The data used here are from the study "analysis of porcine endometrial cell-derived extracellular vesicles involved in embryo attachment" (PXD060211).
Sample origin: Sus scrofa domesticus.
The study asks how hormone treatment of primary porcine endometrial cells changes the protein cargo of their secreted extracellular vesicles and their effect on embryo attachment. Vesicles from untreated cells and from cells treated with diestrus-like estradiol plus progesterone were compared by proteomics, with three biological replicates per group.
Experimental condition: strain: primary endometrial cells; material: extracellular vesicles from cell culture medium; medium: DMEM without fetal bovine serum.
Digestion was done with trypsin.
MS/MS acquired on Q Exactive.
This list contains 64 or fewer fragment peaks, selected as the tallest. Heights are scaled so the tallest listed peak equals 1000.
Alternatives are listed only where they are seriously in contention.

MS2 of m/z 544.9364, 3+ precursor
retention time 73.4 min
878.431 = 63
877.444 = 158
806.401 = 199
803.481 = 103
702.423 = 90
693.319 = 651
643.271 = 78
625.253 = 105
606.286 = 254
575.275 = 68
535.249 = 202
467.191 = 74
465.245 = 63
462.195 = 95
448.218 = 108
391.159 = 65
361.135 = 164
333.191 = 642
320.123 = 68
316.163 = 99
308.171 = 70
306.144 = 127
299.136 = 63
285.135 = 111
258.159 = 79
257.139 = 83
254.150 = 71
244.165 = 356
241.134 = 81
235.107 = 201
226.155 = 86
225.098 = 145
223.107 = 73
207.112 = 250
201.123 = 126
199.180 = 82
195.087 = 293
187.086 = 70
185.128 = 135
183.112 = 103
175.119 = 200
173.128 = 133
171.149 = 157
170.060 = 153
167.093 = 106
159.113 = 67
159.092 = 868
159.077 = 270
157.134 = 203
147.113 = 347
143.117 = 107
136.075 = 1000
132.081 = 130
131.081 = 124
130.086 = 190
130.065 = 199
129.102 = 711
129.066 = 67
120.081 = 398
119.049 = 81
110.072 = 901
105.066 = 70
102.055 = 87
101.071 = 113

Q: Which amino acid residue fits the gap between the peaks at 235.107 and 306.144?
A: That is a gap of 71.037, so it matches alanine (A) (residue mass 71.037).

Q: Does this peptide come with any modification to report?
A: No modifications to list.

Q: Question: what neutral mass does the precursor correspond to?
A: 1631.787 Da, calculated as (m/z − 1.00728) × 3.

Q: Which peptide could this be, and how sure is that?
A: YAASSYLALSASDWK - 0.99

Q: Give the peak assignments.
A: y(1)-H2O (129.10) | y(1)-NH3 (130.09) | internal AS-CO (131.08) | imm Y (136.08) | y(1) (147.11) | internal LA-CO (157.13) | internal AS (159.08) | imm W (159.09) | internal LS-CO (173.13) | internal LS-H2O (183.11) | internal LA (185.13) | internal LS (201.12) | a(2) (207.11) | b(2) (235.11) | b(3) (306.14) | y(2)-NH3 (316.16) | y(2) (333.19) | internal SASD (361.14) | y(3) (448.22) | b(5)-H2O (462.20) | y(4) (535.25) | y(5) (606.29) | b(6) (643.27) | y(6) (693.32) | y(7) (806.40) | y(8) (877.44)

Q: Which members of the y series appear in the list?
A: y1, y2, y3, y4, y5, y6, y7 and y8.

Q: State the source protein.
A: Ig lambda chain C region (P01846), residues 65 to 79; the same sequence is also encoded elsewhere (other genes: 12).